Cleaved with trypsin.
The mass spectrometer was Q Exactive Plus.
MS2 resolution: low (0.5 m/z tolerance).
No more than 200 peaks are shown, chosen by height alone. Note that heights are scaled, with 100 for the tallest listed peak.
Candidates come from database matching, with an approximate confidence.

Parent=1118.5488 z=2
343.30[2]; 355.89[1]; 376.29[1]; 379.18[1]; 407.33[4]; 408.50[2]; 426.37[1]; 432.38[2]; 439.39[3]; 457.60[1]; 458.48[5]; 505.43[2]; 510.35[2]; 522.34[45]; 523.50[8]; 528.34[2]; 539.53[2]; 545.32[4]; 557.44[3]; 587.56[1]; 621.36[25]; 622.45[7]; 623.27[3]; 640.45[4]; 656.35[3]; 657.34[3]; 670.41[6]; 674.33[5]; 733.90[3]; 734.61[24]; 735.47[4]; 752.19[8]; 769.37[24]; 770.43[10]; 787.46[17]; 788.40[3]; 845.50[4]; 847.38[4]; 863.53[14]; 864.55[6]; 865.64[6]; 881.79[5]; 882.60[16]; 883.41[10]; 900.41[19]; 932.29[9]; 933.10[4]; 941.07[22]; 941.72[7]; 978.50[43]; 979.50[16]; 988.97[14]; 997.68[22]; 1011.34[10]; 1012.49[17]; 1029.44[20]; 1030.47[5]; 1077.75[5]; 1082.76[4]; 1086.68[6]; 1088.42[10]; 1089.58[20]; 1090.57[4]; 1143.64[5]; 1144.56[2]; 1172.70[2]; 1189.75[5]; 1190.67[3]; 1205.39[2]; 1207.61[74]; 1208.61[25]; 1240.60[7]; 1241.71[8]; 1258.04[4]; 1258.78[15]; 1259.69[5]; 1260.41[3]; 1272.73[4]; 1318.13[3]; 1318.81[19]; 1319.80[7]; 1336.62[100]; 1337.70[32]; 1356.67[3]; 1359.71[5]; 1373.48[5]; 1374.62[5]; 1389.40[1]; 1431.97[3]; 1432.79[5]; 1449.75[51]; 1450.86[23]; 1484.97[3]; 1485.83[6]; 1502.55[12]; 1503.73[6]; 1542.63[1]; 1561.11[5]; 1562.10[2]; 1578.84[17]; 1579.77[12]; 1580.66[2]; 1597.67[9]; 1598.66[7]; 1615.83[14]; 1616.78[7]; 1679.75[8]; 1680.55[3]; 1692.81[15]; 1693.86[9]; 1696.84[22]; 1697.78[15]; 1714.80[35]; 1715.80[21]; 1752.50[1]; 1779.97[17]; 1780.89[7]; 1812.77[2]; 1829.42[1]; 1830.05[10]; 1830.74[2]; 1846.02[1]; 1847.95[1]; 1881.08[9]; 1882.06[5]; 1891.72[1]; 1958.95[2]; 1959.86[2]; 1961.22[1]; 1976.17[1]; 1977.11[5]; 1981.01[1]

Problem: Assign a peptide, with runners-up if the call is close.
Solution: EIITSNEIETQDELVDM(+15.99)LK
Probability: 0.99
Close rivals: -

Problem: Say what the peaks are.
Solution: 407.33 y3 | 439.39 b4-H2O | 522.34 y4 | 523.50 y4 M+1 | 621.36 y5 | 622.45 y5 M+1 | 640.45 b6-H2O | 734.61 y6 | 735.47 y6 M+1 | 769.37 b7-H2O | 787.46 b7 | 788.40 b7 M+1 | 845.50 y7-H2O | 863.53 y7 | 864.55 y7 M+1 | 882.60 b8-H2O | 900.41 b8 | 941.07 y16++ | 978.50 y8 | 979.50 y8 M+1 | 997.68 y17++ | 1012.49 b9-NH3 | 1029.44 b9 | 1030.47 b9 M+1 | 1089.58 y9-NH3 | 1090.57 y9-NH3 M+1 | 1207.61 y10 | 1208.61 y10 M+1 | 1240.60 b11-H2O | 1241.71 b11-NH3 | 1258.78 b11 | 1259.69 b11 M+1 | 1336.62 y11 | 1337.70 y11 M+1 | 1356.67 b12-NH3 | 1432.79 y12-NH3 | 1449.75 y12 | 1450.86 y12 M+1 | 1485.83 b13-NH3 | 1578.84 y13 | 1579.77 y13 M+1 | 1615.83 b14 | 1616.78 b14 M+1 | 1692.81 y14 | 1693.86 y14 M+1 | 1696.84 b15-H2O | 1697.78 b15-H2O M+1 | 1714.80 b15 | 1715.80 b15 M+1 | 1779.97 y15 | 1780.89 y15 M+1 | 1881.08 y16 | 1882.06 y16 M+1 | 1958.95 b17-H2O

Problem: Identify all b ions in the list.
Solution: b7, b8, b9, b11, b14 and b15.

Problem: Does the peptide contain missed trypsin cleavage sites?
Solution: No, none.